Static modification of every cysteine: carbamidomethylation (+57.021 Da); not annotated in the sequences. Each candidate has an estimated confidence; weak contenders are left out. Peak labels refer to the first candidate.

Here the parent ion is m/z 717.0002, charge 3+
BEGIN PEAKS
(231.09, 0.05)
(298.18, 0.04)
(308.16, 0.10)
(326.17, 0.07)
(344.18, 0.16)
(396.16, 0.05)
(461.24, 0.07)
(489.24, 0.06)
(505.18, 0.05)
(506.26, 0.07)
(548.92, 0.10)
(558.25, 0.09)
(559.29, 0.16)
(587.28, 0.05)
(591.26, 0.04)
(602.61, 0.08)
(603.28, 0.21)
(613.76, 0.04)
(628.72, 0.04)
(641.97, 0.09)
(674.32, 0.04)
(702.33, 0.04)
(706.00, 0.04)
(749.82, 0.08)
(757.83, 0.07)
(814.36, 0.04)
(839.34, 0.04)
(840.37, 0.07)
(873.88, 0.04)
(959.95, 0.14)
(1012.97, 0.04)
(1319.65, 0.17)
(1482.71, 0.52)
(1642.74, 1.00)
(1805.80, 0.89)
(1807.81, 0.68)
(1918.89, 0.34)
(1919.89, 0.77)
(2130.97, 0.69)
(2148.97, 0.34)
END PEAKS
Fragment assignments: {"b3-H2O": 326.17, "b3": 344.18, "b4-H2O": 489.24, "y9++": 559.29, "y14+++": 602.61, "y15++": 959.95, "y11": 1319.65, "y12": 1482.71, "y13": 1642.74, "y14": 1805.80, "y15": 1918.89, "y15 M+1": 1919.89, "precursor": 2148.97}
Matches:
1. ETIYCYSDEERKDAIEK [high]
Molecular formula: C91H141N23O35S
Mass error: +5.0 ppm
Protein: DNA topoisomerase (ATP-hydrolyzing) (SAMN05444388_105218, A0A1M5P320)
Protein's organism: Flavobacterium johnsoniae

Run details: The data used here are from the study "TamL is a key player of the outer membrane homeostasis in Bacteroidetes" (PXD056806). The sample derives from Flavobacterium johnsoniae. Recorded for this sample: medium: CYE medium. Proteins were cut into peptides with trypsin. Mass spectrometer used: timsTOF Pro.